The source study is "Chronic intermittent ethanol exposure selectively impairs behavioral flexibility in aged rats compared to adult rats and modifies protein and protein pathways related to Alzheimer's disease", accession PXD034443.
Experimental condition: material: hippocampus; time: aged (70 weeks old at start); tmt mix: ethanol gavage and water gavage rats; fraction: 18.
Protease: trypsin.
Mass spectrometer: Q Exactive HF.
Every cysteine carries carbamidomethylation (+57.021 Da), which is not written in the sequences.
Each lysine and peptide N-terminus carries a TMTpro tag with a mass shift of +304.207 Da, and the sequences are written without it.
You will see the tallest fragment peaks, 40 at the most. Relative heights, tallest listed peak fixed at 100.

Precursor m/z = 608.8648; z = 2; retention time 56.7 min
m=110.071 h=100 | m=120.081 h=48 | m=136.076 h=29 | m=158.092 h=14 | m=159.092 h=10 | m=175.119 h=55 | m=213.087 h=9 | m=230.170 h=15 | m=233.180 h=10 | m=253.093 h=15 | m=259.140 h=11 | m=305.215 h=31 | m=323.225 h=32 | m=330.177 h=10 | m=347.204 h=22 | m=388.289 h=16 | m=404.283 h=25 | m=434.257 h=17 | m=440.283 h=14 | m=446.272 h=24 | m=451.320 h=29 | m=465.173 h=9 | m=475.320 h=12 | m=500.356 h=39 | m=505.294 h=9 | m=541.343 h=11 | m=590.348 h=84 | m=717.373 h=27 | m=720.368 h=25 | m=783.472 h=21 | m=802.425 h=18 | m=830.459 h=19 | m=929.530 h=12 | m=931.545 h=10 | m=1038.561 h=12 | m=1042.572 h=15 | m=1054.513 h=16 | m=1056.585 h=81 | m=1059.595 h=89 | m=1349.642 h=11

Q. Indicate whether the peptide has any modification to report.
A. Nope.

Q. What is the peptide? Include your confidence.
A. {"EAPDLVLR": 0.99}

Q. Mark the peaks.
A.
y(1)-NH3: 158.092
y(1): 175.119
intact tag: 305.215
b(1): 434.257
y(4): 500.356
b(2): 505.294
b(4): 717.373
y(7): 783.472
b(5): 830.459
b(6): 929.530

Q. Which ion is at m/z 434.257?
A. Identity of m/z 434.257: b(1) - the first residue (E), charge 1+.

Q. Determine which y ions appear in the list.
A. y1, y4 and y7.

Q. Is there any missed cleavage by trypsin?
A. No.

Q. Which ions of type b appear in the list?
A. b1, b2, b4, b5 and b6.